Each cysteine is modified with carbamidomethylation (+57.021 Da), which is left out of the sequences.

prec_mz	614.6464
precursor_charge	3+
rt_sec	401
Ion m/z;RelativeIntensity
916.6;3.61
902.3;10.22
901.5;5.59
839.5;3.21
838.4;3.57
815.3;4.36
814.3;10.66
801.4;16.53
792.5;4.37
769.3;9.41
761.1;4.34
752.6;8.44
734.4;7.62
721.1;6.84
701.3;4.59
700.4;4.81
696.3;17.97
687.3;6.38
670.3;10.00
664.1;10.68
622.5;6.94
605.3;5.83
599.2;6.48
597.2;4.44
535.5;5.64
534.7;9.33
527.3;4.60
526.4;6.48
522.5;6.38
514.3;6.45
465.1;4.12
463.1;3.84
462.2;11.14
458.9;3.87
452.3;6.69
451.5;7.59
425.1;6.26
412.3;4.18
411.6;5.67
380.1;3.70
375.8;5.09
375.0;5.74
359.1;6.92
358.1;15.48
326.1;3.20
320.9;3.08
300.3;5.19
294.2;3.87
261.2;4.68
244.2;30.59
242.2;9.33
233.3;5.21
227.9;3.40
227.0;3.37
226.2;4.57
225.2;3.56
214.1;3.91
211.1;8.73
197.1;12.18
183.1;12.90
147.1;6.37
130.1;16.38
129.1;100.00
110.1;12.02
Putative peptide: KIPLM(+15.99)LNDSGSAHSMPK
Match probability: 99%
Chemical formula: C78H132N22O25S2; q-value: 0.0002; Residues whose order the peaks leave open: K1-I2, M5-D8, G10-S11, A12-H13
Fragment ions: 147.1 = y1, 244.2 = y2, 462.2 = y4, 670.3 = y6, 814.3 = y8, 901.5 = y9, 696.3 = y13(2+), 752.6 = y14(2+), 242.2 = b2, 734.4 = b14(2+), 129.1 = y1-H2O, 226.2 = y2-H2O, 358.1 = y3-NH3, 110.1 = immonium H, 463.1 = y4 M+1, 815.3 = y8 M+1

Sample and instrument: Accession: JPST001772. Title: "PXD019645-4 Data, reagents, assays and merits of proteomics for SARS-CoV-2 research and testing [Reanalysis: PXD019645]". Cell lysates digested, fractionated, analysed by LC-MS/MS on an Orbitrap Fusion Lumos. The digestion used trypsin. Spectra were acquired on Orbitrap Fusion Lumos. Fragment masses are of low resolution, good to about 0.5 m/z.